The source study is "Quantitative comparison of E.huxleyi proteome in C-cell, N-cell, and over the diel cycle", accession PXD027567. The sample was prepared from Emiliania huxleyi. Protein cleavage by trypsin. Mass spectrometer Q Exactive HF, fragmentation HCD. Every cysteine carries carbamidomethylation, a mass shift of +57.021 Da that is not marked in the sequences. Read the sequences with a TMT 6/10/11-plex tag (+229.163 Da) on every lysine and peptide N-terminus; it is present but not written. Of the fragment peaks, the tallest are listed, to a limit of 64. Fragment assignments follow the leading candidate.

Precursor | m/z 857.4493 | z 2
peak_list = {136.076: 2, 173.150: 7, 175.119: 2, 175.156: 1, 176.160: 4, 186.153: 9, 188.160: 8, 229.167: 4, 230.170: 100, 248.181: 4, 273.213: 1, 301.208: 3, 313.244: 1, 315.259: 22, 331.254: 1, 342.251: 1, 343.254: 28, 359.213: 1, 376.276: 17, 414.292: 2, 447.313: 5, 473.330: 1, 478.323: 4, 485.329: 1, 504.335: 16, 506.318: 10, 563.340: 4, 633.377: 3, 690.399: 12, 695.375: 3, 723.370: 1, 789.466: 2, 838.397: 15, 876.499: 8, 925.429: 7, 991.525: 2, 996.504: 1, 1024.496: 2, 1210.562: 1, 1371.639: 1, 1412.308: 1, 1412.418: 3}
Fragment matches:
ion	m/z
y1	376.276
y2	447.313
y3	504.335
y4	633.377
y5	690.399
y6	789.466
y7	876.499
y8	991.525
y11	1371.639
b1	343.254
b2	506.318
b3	563.340
b4	723.370
b5	838.397
b6	925.429
b7	1024.496
b9	1210.562
a1	315.259
a2	478.323
a4	695.375
a7	996.504
imm(Y)	136.076
whole tag	230.170
Plausible peptides:
#1 LYGCDSVGEGAK (0.99)
Error: +1.8 ppm; Measured neutral mass: 1712.884 Da